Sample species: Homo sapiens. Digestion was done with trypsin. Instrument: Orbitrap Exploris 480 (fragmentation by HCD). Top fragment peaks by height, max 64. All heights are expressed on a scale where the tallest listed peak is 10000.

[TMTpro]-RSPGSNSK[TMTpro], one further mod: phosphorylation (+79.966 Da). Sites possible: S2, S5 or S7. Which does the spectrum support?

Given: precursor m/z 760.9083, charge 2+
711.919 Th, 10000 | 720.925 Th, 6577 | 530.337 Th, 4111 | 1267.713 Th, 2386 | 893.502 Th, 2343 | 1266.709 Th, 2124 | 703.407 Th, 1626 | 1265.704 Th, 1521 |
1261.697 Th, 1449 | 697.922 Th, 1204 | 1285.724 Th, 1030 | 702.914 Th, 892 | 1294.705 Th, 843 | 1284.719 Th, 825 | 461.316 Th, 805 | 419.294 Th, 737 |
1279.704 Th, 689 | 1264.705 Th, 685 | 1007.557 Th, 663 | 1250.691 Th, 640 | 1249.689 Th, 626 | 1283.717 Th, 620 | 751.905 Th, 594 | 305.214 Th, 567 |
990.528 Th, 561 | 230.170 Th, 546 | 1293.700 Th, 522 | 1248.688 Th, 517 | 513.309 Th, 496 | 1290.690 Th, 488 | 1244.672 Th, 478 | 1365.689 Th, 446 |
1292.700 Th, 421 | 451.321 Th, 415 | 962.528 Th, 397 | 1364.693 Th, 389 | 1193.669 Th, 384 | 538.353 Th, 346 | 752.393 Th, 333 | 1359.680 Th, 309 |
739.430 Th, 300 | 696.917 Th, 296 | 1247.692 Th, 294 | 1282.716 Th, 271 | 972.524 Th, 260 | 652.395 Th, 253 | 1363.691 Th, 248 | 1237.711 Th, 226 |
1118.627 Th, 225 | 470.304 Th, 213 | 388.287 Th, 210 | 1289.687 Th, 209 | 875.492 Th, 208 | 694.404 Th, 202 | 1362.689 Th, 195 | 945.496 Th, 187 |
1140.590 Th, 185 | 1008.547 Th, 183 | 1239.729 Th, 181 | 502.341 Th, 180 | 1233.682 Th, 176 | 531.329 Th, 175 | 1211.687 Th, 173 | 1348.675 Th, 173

The assignment to S2 agrees with y(4) at 739.430 and y(6) at 893.502, while the assignment to S5 does not. S2, not S7, is consistent with y(2) at 538.353, y(4) at 739.430 and y(6) at 893.502. Site = S2; peptide = [TMTpro]-RS[Phospho]PGSNSK[TMTpro].

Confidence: 0.99
Peak assignments:
whole tag: 305.214
y(1): 451.321
b(1): 461.316
b(2)-H3PO4: 530.337
y(2): 538.353
y(3): 652.395
prec-H3PO4^2+: 711.919
y(4): 739.430
prec-H2O^2+: 751.905
prec-NH3^2+: 752.393
y(6)-H2O: 875.492
y(6): 893.502
y(7)-H3PO4: 962.528
b(7)-H3PO4: 972.524